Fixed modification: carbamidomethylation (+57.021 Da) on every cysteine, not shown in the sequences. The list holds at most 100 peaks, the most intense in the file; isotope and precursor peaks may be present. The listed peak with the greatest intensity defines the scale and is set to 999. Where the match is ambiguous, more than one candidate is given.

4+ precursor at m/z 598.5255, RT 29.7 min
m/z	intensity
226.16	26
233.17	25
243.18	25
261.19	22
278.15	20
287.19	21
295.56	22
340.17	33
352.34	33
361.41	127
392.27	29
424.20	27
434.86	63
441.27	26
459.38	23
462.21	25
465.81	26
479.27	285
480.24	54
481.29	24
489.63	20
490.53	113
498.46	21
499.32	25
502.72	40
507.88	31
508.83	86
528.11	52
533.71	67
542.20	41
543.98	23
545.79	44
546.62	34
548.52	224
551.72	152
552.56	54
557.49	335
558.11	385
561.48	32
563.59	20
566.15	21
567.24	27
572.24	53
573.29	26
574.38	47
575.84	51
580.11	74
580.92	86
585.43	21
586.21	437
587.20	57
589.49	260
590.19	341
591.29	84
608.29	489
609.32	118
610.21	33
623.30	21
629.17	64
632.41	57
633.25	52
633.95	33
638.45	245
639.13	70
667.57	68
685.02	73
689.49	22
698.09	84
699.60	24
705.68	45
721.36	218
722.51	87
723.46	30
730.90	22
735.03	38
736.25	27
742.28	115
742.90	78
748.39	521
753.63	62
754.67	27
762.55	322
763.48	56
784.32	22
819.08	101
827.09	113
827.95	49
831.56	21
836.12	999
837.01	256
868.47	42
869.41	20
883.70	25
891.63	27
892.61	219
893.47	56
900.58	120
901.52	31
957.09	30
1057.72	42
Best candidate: SDHPEKVNKDDEEFIESNKM
Confidence: 99%
Theoretical neutral mass: 2390.0696 Da; Precursor mass error: +1.4 ppm; Intensity explained: 43%; Backbone bonds with an ion: 10 of 19; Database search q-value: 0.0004; From protein: Ceruloplasmin (CP, P00450); Measured neutral mass: 2390.073 Da
Peak assignments:
278.15: y2
340.17: b3
361.41: y6^2+
392.27: y3
479.27: y4
480.24: y4 iso1
508.83: b13^3+
566.15: b5
608.29: y5
609.32: y5 iso1
638.45: b16^3+
698.09: b12^2+
721.36: y6
722.51: y6 iso1
748.39: b19^3+
762.55: b13^2+
827.09: b14-H2O^2+
836.12: b14^2+
868.47: y7
869.41: y7 iso1
892.61: b15^2+

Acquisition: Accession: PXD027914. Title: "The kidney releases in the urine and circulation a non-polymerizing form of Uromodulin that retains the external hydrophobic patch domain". The sample originates from Homo sapiens. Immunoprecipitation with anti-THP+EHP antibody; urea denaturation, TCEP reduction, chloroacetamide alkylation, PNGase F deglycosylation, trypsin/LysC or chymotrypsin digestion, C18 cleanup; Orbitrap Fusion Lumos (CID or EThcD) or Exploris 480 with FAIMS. Conditions of this sample: method: Orbitrap Fusion Lumos, chymotrypsin digest, CID. Digestion protease: chymotrypsin. Frag. method: CID. The fragment scans are low resolution (about ±0.5 m/z).